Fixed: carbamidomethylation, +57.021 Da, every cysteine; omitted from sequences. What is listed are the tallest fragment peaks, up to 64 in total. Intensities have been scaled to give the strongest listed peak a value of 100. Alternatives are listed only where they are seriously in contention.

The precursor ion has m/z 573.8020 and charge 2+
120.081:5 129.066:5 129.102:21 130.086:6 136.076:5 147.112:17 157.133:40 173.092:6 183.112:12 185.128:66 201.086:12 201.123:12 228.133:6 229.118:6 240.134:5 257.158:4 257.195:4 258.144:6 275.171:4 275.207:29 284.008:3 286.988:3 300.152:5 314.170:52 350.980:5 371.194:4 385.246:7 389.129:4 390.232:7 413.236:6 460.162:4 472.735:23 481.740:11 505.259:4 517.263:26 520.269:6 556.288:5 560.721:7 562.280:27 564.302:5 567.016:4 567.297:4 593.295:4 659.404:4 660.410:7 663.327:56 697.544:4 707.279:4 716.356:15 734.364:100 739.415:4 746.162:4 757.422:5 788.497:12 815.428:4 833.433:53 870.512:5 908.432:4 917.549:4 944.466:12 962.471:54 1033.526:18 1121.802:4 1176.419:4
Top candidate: LAEVATGDDKK
Est. probability: 0.99
Alternative assignments: none close
Theoretical neutral mass: 1145.5928 Da | Mass error: -2.9 ppm | Matched intensity: 78% | Backbone bonds with an ion: 10 of 10 | Organism: Homo sapiens | Neutral mass: 1145.589 Da | Order taken from the database: none
Peak assignments:
120.081 5 unassigned
129.066 5 unassigned
129.102 21 y1-H2O
130.086 6 y1-NH3
136.076 5 unassigned
147.112 17 y1
157.133 40 a2
173.092 6 int. AT
183.112 12 unassigned
185.128 66 b2
201.086 12 int. AE
201.123 12 int. EV-CO
228.133 6 unassigned
229.118 6 int. EV
240.134 5 unassigned
257.158 4 unassigned
257.195 4 y2-H2O
258.144 6 unassigned
275.171 4 unassigned
275.207 29 y2
284.008 3 unassigned
286.988 3 unassigned
300.152 5 int. AEV
314.170 52 b3
350.980 5 unassigned
371.194 4 unassigned
385.246 7 a4
389.129 4 int. TGDD
390.232 7 y3
413.236 6 b4
460.162 4 unassigned
472.735 23 y9-H2O^2
481.740 11 y9^2
505.259 4 y4
517.263 26 y10^2
520.269 6 unassigned
556.288 5 unassigned
560.721 7 unassigned
562.280 27 y5
564.302 5 unassigned
567.016 4 unassigned
567.297 4 unassigned
593.295 4 unassigned
659.404 4 unassigned
660.410 7 unassigned
663.327 56 y6
697.544 4 unassigned
707.279 4 unassigned
716.356 15 y7-H2O
734.364 100 y7
739.415 4 unassigned
746.162 4 unassigned
757.422 5 unassigned
788.497 12 unassigned
815.428 4 y8-H2O
833.433 53 y8
870.512 5 unassigned
908.432 4 unassigned
917.549 4 unassigned
944.466 12 y9-H2O
962.471 54 y9
1033.526 18 unassigned
1121.802 4 unassigned
1176.419 4 unassigned

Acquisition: Species of origin: Homo sapiens. The experiment used HCD for fragmentation.